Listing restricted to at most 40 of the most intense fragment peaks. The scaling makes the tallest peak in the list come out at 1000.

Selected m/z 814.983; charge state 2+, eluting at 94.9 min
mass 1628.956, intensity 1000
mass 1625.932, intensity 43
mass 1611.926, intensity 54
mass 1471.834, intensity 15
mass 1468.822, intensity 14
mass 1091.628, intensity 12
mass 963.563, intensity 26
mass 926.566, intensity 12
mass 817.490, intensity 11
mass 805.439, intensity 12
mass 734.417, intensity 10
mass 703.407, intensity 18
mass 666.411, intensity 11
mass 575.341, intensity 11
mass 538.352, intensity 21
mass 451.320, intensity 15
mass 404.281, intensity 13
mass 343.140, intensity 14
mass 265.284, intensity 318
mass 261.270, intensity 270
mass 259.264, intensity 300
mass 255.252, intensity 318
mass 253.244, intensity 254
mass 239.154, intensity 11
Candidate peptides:
#1 (+304.21)-VGNQIFQSK(+304.21)	high
Molecular formula: C61[13C]14H123N15[15N]4O20 | Theoretical neutral mass: 1627.9543 Da | Bonds covered: 6 of 8 | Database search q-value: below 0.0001 | Residues the ladder does not order: G2-N3, I5-F6
What each peak is: 404.281 [b(1)], 451.320 [y(1)], 538.352 [y(2)], 575.341 [b(3)], 666.411 [y(3)], 703.407 [b(4)], 926.566 [y(5)], 963.563 [b(6)], 1091.628 [b(7)], 1628.956 [prec]

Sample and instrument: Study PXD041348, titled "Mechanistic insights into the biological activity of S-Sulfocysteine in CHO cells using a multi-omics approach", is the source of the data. Sample organism: Cricetulus griseus. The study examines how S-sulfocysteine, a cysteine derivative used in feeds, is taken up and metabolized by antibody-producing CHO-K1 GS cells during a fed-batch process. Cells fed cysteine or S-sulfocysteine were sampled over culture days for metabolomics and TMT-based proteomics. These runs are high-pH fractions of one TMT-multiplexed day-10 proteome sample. Sample details: run type: fraction series; strain: CHO-K1 GS; material: cells; extract: tryptic peptides, high pH reversed-phase fraction; fraction: fraction 4. Protease: trypsin. MS used: timsTOF Pro.